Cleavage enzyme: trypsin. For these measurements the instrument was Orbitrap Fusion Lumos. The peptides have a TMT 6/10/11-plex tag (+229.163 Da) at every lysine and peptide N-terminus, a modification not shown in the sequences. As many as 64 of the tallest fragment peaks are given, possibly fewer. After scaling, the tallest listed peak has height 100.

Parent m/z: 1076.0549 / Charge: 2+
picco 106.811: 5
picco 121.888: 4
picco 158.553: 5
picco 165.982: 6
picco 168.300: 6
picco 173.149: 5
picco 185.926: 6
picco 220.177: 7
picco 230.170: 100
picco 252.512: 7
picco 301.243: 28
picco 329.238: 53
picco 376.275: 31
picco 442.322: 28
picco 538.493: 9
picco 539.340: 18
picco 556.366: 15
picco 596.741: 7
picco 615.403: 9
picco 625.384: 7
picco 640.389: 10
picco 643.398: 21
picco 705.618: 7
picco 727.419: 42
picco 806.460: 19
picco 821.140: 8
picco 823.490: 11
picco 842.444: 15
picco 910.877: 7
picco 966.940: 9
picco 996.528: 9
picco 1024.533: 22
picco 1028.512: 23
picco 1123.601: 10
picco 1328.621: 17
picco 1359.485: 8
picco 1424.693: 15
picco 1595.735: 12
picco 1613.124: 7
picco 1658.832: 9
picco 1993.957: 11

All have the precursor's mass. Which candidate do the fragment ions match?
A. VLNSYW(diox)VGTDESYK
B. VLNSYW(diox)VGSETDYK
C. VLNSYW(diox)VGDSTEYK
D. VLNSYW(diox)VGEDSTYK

Which one? D, VLNSYW(diox)VGEDSTYK. In terms of matched b and y ions, the counts are 11 for A, 11 for B, 11 for C and 15 for D.

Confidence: 90%
Identified fragments:
intact tag: 230.170
a1: 301.243
b1: 329.238
y1: 376.275
b2: 442.322
y2: 539.340
b3: 556.366
a4: 615.403
b4-H2O: 625.384
y3: 640.389
b4: 643.398
y4: 727.419
b5: 806.460
y5: 842.444
b6: 1024.533
y7: 1028.512
b7: 1123.601
y9-NH3: 1328.621
b10: 1424.693
y11: 1595.735